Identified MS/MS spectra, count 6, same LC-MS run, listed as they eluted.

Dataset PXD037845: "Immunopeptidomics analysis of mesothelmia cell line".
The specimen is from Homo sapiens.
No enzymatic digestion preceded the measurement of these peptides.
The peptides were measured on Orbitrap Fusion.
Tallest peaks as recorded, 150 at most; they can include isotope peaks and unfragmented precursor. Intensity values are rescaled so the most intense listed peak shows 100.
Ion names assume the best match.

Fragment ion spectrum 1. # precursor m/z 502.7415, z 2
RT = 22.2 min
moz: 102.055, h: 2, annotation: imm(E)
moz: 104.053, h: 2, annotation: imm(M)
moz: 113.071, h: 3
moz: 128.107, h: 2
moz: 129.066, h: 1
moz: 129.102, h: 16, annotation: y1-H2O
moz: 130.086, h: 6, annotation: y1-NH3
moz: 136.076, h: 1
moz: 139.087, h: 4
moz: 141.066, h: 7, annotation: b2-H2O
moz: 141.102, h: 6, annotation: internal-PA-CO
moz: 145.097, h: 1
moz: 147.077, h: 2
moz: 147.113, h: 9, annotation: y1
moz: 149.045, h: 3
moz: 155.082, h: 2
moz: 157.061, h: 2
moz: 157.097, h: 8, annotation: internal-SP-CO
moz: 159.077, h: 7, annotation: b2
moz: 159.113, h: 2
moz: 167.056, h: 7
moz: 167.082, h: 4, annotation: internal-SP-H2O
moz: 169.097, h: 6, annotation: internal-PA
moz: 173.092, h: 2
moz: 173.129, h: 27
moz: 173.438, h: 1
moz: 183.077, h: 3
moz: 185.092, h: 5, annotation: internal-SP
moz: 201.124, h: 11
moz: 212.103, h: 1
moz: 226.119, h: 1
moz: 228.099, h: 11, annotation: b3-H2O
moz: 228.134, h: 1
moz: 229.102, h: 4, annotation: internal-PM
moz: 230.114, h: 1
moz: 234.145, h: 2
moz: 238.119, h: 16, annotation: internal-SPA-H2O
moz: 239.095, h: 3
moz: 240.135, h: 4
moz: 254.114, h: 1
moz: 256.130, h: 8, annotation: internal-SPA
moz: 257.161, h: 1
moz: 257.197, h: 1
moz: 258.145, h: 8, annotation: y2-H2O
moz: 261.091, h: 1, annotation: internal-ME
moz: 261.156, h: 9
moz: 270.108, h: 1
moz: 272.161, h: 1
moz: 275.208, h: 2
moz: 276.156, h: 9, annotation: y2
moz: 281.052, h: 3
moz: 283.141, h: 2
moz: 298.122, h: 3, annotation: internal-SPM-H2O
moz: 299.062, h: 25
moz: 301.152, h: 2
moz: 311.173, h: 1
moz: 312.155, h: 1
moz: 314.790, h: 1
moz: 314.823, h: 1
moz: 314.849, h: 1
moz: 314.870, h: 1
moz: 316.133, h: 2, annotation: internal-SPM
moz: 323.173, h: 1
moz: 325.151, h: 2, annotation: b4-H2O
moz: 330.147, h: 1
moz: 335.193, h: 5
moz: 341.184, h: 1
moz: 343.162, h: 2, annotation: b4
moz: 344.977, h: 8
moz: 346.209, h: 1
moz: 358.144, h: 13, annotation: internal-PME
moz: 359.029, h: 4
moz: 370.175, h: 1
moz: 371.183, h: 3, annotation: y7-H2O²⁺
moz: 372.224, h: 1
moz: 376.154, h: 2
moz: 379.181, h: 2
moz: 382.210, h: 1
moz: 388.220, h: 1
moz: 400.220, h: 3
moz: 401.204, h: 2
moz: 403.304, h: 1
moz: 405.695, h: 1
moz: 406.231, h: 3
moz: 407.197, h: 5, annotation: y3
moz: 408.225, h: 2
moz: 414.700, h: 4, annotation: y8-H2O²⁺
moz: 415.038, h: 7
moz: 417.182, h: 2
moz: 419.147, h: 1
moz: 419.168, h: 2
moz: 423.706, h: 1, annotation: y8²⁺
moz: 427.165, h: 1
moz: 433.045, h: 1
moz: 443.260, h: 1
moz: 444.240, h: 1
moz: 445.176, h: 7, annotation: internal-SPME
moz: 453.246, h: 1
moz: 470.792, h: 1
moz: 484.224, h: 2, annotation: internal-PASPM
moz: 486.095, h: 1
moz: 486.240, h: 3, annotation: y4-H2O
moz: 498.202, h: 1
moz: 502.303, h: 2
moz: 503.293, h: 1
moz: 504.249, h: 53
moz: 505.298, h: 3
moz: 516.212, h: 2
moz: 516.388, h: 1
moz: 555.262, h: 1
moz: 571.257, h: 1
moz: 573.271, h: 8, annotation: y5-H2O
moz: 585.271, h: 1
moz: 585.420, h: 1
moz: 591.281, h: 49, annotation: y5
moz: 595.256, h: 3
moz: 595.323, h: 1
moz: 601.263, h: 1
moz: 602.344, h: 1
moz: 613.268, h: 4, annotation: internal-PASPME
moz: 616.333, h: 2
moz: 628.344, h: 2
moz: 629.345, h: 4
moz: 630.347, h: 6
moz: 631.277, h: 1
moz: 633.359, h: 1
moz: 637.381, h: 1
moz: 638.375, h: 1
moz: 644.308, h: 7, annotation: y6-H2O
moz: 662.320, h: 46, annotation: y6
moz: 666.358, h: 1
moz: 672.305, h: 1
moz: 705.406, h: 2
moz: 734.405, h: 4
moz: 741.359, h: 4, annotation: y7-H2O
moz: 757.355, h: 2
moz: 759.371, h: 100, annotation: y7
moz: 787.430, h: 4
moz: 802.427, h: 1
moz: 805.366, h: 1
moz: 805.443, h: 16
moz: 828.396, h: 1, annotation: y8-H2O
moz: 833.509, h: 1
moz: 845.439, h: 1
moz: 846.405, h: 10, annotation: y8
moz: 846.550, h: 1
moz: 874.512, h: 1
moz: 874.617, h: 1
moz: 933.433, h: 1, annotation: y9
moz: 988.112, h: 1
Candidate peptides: {"ASSPASPMEK": 0.99}

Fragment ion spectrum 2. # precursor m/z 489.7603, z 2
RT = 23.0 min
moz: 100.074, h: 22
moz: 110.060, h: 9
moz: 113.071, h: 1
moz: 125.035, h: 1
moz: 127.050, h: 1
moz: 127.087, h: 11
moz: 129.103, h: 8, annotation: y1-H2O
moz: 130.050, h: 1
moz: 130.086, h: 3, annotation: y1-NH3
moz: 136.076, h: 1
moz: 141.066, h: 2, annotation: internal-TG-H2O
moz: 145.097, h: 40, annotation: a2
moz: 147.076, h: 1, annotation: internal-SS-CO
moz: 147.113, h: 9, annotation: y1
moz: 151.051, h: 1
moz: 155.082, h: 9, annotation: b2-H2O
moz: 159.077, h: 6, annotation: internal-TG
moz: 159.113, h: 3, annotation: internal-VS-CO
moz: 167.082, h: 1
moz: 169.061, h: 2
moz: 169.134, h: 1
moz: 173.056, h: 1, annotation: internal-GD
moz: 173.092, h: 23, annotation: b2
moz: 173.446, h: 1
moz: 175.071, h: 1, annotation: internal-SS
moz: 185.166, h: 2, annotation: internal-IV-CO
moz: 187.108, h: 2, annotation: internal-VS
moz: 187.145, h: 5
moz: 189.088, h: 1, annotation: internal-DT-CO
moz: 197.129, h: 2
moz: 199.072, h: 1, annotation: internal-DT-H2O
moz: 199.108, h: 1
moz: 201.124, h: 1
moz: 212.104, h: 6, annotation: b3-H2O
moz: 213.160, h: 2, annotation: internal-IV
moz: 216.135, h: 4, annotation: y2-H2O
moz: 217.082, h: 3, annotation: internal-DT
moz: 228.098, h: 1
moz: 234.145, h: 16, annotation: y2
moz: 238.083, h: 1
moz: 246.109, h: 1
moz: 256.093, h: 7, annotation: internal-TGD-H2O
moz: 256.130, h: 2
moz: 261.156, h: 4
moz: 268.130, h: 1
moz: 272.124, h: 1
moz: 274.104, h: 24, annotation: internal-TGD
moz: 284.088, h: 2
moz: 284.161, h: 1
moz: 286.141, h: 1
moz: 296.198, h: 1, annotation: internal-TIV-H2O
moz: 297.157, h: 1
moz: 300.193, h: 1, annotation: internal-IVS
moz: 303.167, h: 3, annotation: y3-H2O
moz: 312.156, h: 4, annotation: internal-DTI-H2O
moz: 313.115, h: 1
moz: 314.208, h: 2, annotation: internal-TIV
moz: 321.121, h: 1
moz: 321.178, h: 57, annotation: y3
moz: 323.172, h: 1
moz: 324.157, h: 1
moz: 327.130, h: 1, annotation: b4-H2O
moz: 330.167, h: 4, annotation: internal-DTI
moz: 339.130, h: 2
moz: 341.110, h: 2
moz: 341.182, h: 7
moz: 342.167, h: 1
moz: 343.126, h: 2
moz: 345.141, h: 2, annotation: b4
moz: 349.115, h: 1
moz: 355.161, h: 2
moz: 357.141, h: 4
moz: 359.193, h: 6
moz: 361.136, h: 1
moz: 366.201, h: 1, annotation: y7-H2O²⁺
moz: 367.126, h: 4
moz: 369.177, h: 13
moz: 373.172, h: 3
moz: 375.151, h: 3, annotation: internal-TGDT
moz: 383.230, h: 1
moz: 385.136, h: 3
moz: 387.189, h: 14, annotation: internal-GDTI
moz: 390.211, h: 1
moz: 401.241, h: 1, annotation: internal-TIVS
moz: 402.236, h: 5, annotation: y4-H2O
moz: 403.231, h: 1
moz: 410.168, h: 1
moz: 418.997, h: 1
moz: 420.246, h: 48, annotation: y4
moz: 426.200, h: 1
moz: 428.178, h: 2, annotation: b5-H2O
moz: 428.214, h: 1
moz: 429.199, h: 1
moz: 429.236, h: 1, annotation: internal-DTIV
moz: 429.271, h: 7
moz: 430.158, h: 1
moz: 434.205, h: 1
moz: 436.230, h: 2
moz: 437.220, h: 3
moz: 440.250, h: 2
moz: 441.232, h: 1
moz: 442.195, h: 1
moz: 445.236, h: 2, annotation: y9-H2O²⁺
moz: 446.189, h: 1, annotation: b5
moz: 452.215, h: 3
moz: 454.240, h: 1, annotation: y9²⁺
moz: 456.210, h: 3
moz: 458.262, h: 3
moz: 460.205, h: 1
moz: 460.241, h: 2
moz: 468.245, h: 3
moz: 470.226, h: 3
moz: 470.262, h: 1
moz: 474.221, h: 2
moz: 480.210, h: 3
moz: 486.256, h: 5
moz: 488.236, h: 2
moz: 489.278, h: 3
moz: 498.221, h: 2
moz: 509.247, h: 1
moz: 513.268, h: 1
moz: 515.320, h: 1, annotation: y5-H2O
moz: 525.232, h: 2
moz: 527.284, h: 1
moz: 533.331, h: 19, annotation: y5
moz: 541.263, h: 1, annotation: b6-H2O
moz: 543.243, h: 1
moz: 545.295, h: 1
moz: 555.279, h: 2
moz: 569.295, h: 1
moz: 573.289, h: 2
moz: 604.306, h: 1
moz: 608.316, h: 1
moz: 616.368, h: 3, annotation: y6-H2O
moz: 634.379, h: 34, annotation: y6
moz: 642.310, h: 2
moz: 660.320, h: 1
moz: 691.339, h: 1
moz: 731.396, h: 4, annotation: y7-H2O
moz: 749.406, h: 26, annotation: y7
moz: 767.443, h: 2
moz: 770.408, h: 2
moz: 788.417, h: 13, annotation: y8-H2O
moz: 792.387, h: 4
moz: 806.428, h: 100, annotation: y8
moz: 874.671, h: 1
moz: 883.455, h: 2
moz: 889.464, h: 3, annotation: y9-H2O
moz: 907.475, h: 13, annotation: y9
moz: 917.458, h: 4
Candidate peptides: {"ATGDTIVSSK": 0.99}

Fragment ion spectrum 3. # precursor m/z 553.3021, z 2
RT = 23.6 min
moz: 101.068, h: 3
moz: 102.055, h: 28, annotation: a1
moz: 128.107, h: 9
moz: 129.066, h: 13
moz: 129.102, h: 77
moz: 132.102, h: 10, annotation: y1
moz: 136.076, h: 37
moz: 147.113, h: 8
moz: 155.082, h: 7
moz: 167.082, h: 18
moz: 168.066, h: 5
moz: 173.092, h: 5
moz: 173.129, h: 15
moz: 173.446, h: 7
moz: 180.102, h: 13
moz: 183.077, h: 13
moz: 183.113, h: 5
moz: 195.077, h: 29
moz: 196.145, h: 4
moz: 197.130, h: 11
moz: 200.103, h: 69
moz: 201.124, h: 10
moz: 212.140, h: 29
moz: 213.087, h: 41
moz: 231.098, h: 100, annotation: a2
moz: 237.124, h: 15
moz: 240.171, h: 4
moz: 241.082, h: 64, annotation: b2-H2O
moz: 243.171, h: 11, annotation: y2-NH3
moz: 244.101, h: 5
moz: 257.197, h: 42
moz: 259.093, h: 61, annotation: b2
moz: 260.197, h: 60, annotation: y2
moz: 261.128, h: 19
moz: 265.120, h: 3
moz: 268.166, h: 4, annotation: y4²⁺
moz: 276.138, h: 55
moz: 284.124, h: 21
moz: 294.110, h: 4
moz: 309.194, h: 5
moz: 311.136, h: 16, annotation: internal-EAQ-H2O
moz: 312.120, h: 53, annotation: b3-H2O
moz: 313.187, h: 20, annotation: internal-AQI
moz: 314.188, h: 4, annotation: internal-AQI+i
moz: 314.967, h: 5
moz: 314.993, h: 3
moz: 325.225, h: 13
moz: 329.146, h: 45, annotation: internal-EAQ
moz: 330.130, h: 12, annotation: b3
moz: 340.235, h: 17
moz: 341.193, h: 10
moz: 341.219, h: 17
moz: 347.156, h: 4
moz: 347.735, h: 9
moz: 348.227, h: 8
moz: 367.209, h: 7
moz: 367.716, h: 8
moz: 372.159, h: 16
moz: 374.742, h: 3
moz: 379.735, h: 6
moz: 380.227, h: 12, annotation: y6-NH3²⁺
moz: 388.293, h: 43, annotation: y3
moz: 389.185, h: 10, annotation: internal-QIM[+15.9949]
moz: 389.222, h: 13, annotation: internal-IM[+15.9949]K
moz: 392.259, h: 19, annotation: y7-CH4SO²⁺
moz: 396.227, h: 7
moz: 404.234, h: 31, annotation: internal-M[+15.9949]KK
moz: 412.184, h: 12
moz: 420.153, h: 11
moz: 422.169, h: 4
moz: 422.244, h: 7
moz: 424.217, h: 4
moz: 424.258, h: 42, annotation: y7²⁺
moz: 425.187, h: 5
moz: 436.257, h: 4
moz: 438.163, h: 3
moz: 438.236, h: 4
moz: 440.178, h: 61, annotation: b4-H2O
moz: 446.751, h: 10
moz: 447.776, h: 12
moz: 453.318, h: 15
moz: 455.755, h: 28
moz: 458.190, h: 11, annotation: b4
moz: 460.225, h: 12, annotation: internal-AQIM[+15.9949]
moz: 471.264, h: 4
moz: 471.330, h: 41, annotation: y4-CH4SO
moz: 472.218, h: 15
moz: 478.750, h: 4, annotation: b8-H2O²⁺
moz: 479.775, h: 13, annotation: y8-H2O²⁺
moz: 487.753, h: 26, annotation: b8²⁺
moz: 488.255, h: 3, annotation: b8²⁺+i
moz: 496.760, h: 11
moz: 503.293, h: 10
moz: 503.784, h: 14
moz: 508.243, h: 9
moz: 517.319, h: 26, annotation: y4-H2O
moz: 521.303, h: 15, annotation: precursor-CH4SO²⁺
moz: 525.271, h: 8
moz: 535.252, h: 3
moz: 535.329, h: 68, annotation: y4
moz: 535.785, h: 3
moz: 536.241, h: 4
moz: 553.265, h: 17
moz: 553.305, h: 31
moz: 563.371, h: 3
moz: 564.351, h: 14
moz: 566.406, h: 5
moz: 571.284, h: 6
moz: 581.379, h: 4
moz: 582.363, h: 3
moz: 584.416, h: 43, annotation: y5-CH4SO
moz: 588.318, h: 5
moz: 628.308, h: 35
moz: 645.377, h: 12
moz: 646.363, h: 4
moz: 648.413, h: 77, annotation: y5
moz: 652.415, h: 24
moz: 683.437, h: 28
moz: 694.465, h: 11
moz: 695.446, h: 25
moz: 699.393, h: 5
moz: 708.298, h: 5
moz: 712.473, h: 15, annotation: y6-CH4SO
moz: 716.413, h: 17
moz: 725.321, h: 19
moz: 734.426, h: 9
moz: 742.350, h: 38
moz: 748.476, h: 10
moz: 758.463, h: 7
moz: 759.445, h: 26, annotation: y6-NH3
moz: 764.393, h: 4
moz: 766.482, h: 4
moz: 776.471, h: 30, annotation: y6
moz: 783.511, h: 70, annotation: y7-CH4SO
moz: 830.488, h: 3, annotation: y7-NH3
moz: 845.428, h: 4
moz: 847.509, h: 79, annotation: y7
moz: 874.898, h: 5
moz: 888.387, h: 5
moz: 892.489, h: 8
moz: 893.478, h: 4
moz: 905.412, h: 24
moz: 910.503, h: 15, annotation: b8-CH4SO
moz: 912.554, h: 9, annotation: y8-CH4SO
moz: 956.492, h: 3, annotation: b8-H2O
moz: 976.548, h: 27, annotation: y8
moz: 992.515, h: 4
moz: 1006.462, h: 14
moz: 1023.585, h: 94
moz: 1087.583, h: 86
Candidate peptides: {"EEAQIM[+15.9949]KKL": 0.99}

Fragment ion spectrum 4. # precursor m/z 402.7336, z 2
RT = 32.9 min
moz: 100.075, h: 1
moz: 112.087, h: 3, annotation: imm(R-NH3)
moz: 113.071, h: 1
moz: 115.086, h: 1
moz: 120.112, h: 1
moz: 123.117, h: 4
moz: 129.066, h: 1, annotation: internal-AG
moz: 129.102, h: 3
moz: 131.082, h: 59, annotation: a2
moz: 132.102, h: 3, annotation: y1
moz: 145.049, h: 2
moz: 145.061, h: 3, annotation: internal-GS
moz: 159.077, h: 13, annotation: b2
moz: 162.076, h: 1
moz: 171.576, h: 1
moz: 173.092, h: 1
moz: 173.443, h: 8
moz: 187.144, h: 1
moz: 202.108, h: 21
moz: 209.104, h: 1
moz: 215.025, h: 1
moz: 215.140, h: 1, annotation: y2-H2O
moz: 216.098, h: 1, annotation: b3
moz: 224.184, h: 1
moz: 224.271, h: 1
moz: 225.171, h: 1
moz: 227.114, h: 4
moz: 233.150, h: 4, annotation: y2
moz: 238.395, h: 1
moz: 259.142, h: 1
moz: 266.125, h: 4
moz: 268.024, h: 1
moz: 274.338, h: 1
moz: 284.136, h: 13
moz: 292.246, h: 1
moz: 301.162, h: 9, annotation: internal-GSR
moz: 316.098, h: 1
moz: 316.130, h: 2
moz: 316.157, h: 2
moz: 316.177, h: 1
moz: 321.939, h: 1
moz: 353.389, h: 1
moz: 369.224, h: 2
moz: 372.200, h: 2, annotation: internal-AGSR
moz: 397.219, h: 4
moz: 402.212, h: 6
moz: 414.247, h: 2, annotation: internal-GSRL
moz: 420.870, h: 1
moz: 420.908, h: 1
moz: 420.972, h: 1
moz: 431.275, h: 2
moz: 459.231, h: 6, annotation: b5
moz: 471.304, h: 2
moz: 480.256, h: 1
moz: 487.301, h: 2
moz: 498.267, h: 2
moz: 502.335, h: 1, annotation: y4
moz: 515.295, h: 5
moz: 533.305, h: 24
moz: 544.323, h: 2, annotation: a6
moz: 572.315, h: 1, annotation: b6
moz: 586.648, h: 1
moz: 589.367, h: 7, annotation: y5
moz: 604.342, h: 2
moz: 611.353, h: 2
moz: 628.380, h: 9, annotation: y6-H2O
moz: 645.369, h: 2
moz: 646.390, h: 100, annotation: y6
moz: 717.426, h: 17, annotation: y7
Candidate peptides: {"SAGSRLTL": 0.99}

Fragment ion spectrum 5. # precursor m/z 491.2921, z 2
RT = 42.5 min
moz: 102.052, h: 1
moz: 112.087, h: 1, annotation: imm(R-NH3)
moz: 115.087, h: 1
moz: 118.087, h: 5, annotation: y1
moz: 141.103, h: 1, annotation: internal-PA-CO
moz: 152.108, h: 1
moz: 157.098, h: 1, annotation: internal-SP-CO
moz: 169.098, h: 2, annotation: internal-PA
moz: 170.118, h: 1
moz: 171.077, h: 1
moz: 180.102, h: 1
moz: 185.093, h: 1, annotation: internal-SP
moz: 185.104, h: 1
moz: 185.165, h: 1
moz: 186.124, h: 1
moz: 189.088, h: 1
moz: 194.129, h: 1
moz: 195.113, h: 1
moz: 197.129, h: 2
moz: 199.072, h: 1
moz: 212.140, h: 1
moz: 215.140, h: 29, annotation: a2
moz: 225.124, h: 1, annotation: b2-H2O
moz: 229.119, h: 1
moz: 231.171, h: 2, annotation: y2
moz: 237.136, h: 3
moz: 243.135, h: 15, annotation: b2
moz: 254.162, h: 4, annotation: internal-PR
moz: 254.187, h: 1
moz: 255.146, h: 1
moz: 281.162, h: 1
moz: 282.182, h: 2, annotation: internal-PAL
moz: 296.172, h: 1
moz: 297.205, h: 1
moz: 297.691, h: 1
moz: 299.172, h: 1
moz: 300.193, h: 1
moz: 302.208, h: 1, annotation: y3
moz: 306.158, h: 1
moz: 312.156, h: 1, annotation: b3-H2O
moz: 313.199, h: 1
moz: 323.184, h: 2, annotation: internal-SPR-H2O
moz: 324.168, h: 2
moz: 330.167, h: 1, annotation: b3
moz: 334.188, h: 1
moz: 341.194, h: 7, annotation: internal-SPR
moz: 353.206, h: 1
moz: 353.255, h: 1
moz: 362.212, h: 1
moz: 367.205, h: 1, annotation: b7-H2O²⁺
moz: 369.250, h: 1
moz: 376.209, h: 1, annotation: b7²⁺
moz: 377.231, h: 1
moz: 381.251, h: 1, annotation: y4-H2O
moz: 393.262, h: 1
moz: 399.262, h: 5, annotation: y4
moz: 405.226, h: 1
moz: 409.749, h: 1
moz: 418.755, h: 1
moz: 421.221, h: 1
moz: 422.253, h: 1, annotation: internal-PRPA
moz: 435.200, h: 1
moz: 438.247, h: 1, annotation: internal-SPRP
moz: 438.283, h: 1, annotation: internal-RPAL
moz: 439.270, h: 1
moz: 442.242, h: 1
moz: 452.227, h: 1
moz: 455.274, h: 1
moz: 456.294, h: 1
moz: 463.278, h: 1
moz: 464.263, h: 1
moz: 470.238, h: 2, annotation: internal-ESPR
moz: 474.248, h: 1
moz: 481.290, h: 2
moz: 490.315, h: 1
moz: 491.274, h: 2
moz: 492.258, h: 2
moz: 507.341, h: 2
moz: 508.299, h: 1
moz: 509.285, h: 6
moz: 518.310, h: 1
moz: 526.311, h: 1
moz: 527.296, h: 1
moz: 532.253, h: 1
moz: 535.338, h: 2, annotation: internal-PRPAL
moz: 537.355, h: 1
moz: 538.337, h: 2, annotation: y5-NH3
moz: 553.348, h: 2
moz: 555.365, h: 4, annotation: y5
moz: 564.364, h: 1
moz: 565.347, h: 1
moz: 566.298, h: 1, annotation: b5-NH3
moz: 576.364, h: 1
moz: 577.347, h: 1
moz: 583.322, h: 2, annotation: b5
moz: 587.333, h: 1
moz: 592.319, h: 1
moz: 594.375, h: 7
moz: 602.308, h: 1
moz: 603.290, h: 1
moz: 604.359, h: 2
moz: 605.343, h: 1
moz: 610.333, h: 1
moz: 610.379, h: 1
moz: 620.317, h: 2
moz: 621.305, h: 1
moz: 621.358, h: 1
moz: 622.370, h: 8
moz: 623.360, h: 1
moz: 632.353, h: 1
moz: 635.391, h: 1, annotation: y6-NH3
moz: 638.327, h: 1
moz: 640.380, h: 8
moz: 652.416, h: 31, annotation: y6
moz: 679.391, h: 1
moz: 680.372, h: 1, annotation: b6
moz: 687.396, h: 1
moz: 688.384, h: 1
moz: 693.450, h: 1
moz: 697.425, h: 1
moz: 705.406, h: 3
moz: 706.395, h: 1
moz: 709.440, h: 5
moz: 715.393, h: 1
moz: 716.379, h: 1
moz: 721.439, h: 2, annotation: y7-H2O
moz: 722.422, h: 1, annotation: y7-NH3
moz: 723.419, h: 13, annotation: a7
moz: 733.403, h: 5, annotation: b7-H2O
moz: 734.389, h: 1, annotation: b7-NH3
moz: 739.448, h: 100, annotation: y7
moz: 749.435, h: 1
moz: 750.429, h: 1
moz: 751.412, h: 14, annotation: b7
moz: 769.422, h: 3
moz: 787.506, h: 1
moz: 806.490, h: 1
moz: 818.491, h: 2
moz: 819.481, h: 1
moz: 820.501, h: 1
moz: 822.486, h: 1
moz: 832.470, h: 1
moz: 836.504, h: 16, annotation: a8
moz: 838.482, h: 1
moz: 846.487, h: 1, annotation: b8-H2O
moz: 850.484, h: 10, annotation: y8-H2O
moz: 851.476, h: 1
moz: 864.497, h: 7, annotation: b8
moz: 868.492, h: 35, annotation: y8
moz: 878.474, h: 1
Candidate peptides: {"LESPRPALV": 0.99}

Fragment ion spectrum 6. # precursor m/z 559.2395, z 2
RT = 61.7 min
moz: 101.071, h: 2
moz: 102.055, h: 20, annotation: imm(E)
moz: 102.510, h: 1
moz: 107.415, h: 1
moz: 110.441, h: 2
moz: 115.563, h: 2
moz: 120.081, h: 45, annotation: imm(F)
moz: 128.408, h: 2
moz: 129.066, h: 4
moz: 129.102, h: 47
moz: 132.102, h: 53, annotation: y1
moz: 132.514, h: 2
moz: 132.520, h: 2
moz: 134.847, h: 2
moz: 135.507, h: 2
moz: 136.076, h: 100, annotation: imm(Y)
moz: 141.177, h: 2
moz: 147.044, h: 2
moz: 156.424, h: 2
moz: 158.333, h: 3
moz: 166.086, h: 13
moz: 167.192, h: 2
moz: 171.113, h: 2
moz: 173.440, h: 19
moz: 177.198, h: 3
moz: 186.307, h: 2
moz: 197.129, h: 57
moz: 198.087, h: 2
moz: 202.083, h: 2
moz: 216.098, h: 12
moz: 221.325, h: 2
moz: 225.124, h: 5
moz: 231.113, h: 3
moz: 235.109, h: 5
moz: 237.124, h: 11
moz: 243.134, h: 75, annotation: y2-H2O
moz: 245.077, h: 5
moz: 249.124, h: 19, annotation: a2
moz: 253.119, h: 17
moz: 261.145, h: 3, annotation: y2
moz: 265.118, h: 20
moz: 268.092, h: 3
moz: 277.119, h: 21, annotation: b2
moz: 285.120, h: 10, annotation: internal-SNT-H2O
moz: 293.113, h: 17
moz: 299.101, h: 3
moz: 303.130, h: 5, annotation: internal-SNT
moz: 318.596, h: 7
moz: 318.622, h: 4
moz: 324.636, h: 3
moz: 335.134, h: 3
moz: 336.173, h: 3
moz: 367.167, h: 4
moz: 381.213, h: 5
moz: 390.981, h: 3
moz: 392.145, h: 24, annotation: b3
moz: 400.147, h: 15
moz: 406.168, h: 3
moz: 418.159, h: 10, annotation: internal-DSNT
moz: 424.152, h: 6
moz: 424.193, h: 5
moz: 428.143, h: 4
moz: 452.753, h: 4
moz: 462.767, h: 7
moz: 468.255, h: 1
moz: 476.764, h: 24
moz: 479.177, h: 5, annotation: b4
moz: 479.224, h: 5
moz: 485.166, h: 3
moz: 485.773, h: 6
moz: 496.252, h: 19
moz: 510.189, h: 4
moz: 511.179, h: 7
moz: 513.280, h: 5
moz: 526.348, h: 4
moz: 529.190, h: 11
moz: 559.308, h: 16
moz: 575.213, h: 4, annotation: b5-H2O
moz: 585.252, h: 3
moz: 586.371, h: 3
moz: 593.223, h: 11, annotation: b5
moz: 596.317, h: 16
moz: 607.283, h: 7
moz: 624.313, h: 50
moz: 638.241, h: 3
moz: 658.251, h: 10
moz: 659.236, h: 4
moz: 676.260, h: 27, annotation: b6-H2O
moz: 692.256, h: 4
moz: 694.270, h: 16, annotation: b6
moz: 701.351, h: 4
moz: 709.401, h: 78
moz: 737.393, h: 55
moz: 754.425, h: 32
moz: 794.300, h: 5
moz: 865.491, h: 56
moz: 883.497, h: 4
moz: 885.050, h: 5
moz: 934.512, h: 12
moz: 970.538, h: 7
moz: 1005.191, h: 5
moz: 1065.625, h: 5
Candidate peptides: {"FEDSNTYEI": 0.99}